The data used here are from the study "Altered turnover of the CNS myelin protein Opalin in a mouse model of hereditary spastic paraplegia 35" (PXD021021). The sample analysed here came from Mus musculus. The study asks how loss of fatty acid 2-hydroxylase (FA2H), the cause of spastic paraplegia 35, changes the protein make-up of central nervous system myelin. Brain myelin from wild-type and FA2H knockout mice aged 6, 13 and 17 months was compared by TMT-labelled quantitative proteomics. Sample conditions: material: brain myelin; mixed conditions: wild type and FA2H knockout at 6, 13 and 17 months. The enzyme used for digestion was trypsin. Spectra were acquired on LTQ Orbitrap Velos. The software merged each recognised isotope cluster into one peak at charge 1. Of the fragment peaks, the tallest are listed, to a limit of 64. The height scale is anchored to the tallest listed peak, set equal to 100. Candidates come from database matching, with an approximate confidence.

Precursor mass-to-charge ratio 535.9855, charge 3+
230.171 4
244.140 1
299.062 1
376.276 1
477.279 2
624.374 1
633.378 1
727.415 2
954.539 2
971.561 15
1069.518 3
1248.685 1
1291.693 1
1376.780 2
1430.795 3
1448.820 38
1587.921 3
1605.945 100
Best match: (tmt)-EK(tmt)QEQEK(tmt) (90%)
Modifications: a TMT 6/10/11-plex tag on the N-terminus, a TMT 6/10/11-plex tag on K2 and a TMT 6/10/11-plex tag on K7
Formula: C61[13C]12H123N14[15N]3O22
Mass error: +0.3 ppm
Matched intensity: 59%
Cleavages seen: 3 of 6
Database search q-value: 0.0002
Neutral mass: 1604.935 Da
Order taken from the database: K2-E4, Q5-E6
Ion assignments: 1605.95: prec, 230.17: tag ion, 624.37: y6++, 376.28: y1, 633.38: y3